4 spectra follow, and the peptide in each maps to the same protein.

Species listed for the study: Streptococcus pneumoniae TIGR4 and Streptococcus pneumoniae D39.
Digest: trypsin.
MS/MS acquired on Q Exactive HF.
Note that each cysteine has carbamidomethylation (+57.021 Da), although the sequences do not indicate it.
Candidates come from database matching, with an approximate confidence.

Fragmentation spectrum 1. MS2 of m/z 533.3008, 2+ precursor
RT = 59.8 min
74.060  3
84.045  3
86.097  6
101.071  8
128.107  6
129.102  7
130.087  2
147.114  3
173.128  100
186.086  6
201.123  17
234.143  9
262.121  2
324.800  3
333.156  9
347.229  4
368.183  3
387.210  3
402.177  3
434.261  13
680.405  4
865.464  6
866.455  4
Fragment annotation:
  74.060 a1
  86.097 imm(L/I)
  129.102 y1-H2O
  130.087 y1-NH3
  147.114 y1
  173.128 a2
  186.086 internal AN
  201.123 b2
  234.143 y2
  262.121 internal NF
  333.156 internal ANF
  347.229 y3
  434.261 y4
  680.405 y6
  865.464 y8
Peptide: TVANFVSLSK (very high)

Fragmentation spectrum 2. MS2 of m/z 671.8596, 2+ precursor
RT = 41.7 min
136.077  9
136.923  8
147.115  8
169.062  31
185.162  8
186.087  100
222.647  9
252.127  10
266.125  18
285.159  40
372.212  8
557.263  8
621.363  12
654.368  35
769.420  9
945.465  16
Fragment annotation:
  136.077 imm(Y)
  147.115 y1
  169.062 b2-NH3
  186.087 b2
  285.159 b3
  372.212 y3-NH3
  654.368 y5
Peptide: GQVIYQHQIEK (very high)

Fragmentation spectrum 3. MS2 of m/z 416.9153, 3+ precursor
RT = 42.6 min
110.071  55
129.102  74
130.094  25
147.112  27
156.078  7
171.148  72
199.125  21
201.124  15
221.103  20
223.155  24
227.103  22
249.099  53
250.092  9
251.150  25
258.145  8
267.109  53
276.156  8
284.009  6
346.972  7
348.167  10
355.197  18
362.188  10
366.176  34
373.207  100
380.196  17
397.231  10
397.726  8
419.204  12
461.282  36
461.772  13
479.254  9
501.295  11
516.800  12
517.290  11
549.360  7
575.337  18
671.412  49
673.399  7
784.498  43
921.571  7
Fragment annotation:
  110.071 imm(H)
  129.102 y1-H2O
  147.112 y1
  171.148 a2
  223.155 internal HL-CO
  227.103 internal PE
  249.099 internal EH-H2O
  251.150 internal HL
  258.145 y2-H2O
  267.109 internal EH
  276.156 y2
  348.167 internal VEH-H2O
  355.197 y3-H2O
  366.176 internal VEH
  373.207 y3
  380.196 internal EHL
  461.282 y8^2
  501.295 y4
  516.800 y9-H2O^2
  517.290 y9-NH3^2
  575.337 y10^2
  671.412 y6
  784.498 y7
Peptide: VVEHLGLKPEK (very high)

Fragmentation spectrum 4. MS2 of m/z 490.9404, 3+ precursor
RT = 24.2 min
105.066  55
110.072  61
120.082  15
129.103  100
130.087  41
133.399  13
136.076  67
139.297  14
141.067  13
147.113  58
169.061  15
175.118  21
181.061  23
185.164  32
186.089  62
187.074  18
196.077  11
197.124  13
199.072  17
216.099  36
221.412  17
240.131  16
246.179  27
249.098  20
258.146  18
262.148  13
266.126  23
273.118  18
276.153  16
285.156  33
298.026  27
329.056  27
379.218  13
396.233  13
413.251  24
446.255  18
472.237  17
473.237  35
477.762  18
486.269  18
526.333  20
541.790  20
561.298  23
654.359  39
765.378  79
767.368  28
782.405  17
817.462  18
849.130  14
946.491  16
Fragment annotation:
  110.072 imm(H)
  129.103 y1-H2O
  130.087 y1-NH3
  136.076 imm(Y)
  147.113 y1
  258.146 y2-H2O
  276.153 y2
  285.156 internal GQV
  413.251 b4
  473.237 y7^2
  477.762 b8^2
  526.333 b5
  541.790 b9^2
  654.359 y5
  765.378 y6-NH3
  782.405 y6
  817.462 b7
Peptide: KGQVIYQHQIEK (very high)

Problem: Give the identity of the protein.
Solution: peptidylprolyl isomerase (SPD_1367, A0A0H2ZLJ0, Streptococcus pneumoniae).

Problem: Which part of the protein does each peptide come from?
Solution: KGQVIYQHQIEK (84-95), GQVIYQHQIEK (85-95), VVEHLGLKPEK (201-211), TVANFVSLSK (307-316).

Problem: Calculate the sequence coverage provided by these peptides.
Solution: 33 of 466 residues; coverage 7%.